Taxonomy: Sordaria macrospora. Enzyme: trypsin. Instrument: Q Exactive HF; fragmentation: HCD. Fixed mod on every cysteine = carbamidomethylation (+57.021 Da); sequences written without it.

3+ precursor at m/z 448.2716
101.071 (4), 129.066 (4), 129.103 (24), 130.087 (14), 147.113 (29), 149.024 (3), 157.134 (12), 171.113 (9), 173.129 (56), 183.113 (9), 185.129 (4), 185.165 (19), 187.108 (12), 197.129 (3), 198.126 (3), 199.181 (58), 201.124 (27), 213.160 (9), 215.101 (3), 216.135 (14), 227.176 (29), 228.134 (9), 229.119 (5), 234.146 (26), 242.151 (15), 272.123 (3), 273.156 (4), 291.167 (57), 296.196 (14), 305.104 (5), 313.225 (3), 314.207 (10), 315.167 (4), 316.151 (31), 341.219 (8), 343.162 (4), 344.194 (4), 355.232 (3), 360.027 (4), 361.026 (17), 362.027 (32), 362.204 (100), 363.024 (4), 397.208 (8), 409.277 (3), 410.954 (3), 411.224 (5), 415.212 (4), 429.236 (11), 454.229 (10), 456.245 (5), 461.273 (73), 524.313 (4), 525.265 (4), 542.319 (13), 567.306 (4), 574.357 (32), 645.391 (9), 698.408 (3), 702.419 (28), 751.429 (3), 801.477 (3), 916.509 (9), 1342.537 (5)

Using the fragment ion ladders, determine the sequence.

The precursor m/z of 448.2716 at charge 3+ translates to a neutral mass of 1341.793 Da.

y ladder from the C-terminus, baseline water + proton = 19.018:
y1 147.113: +128.095 = K
y2 234.146: +87.033 = S
y3 291.167: +57.021 = G
y4 362.204: +71.037 = A
y5 461.273: +99.069 = V
y6 574.357: +113.084 = L/I
y7 645.391: +71.034 = A
y8 702.419: +57.028 = G
y9 801.477: +99.058 = V
y10 916.509: +115.032 = D
Between the last y ion and the whole peptide (MH+): 426.29 = a stretch that the mass alone does not identify

b series, N-terminal end first, starting from the mass of a proton (1.007):
b2 227.176: +226.169 = a mass that would fit L/I + L/I
b3 314.207: +87.031 = S
b5 542.319: +228.112 = possibly D + L/I, or E + V, or M + P (order not shown)
b? 698.408: +156.089 = possibly R, or G + V (order not shown)

Between the cleavages of b 314.207 and y 916.509, by the precursor mass: 113.09 = L/I

These singly charged ions give only part of the sequence: <gap 226.169>SLDVGALVAGSK. Any L could be I.

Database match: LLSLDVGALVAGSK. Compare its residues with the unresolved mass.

226.169 = LL (calculated 226.168)
The peptide's calculated mass is 1341.787 Da.

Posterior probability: 0.99
Assigned peaks:
101.071: internal-GA-CO
129.066: internal-GA
129.103: y1-H2O+
130.087: y1-NH3+
147.113: y1+
157.134: internal-AL-CO
171.113: internal-VA
173.129: internal-LS-CO
183.113: internal-LS-H2O
185.129: internal-AL
185.165: internal-LV-CO
187.108: internal-DV-CO
199.181: a2+
201.124: internal-LS
213.160: internal-LV
215.101: internal-DV
216.135: y2-H2O+
227.176: b2+
228.134: internal-VGA
229.119: internal-LD
234.146: y2+
242.151: internal-GAL
272.123: internal-DVG
273.156: y3-H2O+
291.167: y3+
296.196: b3-H2O+
314.207: b3+
315.167: internal-VAGS
316.151: internal-SLD
341.219: internal-VGAL
343.162: internal-DVGA
344.194: y4-H2O+
355.232: internal-ALVA
362.204: y4+
409.277: b4-H2O+
429.236: internal-LSLD
461.273: y5+
524.313: b5-H2O+
542.319: b5+
574.357: y6+
645.391: y7+
698.408: b7+
702.419: y8+
751.429: b8-H2O+
801.477: y9+
916.509: y10+